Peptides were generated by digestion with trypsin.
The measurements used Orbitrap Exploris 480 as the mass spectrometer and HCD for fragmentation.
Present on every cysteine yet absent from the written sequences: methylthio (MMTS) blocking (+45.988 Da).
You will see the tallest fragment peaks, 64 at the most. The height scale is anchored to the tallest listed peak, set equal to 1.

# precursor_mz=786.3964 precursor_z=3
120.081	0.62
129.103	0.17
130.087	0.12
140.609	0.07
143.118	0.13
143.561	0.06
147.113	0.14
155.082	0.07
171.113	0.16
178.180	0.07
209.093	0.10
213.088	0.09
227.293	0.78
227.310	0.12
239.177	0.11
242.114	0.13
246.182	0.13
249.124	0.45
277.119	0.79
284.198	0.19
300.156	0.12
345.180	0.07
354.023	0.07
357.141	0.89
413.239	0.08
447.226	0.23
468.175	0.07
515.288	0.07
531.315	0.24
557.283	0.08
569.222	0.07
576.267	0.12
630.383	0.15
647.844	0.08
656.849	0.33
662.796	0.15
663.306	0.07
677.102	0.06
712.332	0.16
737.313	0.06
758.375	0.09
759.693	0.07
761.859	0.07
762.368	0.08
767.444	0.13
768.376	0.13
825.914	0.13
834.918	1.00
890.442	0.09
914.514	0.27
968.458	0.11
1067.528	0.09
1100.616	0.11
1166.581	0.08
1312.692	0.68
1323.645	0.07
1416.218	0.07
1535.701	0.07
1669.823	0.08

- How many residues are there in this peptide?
  Residues: 22.

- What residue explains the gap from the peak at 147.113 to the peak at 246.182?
  Measured gap 99.069 versus residue mass 99.068: a match to valine (V).

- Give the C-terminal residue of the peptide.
  Lysine, K.

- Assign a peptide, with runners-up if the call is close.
  #1 FELGLEPGSDPDSVFHVGEVVK: 0.99

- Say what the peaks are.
  834.918 = y16^2, 357.141 = int. PGSD, 277.119 = b2, 1312.692 = y12, 120.081 = immonium F, 249.124 = a2, 656.849 = y12^2, 914.514 = y8, 531.315 = y5, 447.226 = b4, 284.198 = int. LGL, 129.103 = y1-H2O, 171.113 = int. LG, 630.383 = y6, 147.113 = y1, 246.182 = y2, 767.444 = y7, 825.914 = y16-H2O^2, 143.118 = int. LG-CO, 242.114 = int. PGS, 130.087 = y1-NH3, 300.156 = int. ELG, 1100.616 = y10, 213.088 = int. DP, 890.442 = y17-H2O^2, 413.239 = int. ELGL, 647.844 = y12-H2O^2, 155.082 = int. PG, 569.222 = int. PGSDPD

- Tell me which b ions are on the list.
  b2 and b4.

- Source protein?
  rRNA biogenesis protein RRP5 (RRP5, F4J8K6), residues 607 to 628; it is shared, with other genes numbering 4.